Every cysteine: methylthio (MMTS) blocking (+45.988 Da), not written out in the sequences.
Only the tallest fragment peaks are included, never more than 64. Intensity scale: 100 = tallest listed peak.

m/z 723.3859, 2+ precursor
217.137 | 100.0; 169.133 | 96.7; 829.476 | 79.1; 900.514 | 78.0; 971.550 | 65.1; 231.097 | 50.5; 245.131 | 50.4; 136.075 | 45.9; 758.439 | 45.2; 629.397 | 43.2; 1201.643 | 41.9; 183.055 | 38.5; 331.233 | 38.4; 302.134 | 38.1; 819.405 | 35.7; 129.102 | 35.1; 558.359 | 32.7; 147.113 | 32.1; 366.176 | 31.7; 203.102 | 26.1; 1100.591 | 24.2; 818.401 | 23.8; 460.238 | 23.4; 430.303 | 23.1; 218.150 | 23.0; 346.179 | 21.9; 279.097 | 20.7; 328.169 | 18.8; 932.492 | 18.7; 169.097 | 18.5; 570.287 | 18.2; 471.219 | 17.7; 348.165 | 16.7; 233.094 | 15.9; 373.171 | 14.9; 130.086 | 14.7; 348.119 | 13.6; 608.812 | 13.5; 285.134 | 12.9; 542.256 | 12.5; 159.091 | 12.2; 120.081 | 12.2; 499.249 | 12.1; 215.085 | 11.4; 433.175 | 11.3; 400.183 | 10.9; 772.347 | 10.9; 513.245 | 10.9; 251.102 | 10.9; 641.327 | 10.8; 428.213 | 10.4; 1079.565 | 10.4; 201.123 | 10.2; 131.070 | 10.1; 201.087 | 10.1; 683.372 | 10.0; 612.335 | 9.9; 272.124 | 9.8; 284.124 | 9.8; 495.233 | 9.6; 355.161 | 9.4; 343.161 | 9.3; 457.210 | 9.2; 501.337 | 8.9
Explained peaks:
147.113 → y1 +K
218.150 → y2 +A
331.233 → y3 +L
430.303 → y4 +V
501.337 → y5 +A
558.359 → y6 +G
629.397 → y7 +A
758.439 → y8 +E
829.476 → y9 +A
900.514 → y10 +A
971.550 → y11 +A
1100.591 → y12 +E
1201.643 → y13 +T
245.131 → b2 +LM
346.179 → b3 +T
129.102 → y1-H2O
130.086 → y1-NH3
201.123 → y2-NH3
328.169 → b3-H2O
457.210 → b4-H2O
217.137 → a2
201.087 → int(EA)
203.102 → int(TE-CO)
215.085 → int(MT-H2O)
231.097 → int(TE)
233.094 → int(MT)
272.124 → int(EAA)
284.124 → int(TEA-H2O)
302.134 → int(TEA)
343.161 → int(EAAA)
373.171 → int(TEAA)
433.175 → int(MTEA)
Peptide: LMTEAAAEAGAVLAK (0.99)
Modified residues: none
Formula: C62H108N16O21S
Monoisotopic mass: 1444.7596 Da
Neutral mass: 1444.757 Da

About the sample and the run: The biological source of the sample is Marchantia polymorpha. The digest was prepared with trypsin. Fragmentation: HCD; instrument: Orbitrap Exploris 480.